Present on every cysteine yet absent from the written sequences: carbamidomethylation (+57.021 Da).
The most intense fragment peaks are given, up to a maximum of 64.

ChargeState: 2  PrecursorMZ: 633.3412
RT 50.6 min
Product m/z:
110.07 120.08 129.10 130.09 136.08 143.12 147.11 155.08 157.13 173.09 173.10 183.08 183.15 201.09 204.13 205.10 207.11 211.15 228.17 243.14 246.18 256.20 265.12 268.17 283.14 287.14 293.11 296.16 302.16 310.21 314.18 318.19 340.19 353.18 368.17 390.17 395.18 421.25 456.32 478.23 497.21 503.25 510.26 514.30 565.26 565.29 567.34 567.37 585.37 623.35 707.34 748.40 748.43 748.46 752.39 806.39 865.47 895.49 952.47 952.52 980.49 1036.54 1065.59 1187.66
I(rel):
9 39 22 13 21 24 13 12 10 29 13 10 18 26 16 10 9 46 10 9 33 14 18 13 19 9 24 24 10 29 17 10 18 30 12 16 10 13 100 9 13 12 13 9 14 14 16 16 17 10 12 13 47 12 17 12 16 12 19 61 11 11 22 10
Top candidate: EAIGFYEPIVK (0.99)
Mods: none
Chemical formula: C61H92N12O17
Calculated monoisotopic mass: 1264.6703 Da
Precursor error: -2.0 ppm
Explained intensity: 62%
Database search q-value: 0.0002
Order not shown by the fragments: E1-A2, P8-I9
Labelled peaks:
  456.32 y4+
  952.52 y8+
  748.43 y6+
  211.15 int(PI)
  120.08 immonium F
  246.18 y2+
  353.18 b4-H2O+
  173.09 a2+
  310.21 int(PIV)
  201.09 b2+
  296.16 b3-H2O+
  293.11 int(YE)
  1065.59 y9+
  129.10 y1-H2O+
  136.08 immonium Y
  340.19 int(EPI)
  183.15 int(PI-CO)
  314.18 b3+
  585.37 y5+
  390.17 int(YEP)
  567.34 y5-H2O+
  147.11 y1+
  130.09 y1-NH3+
  497.21 int(GFYE)
  503.25 int(YEPI)
  895.49 y7+
  183.08 b2-H2O+
  228.17 y2-H2O+
  205.10 int(GF)

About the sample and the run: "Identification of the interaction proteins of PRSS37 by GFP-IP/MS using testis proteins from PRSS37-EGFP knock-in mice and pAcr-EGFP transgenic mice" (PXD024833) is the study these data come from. In terms of species, the sample is from Mus musculus. The digest was prepared with trypsin. The instrument in this experiment was TripleTOF 5600.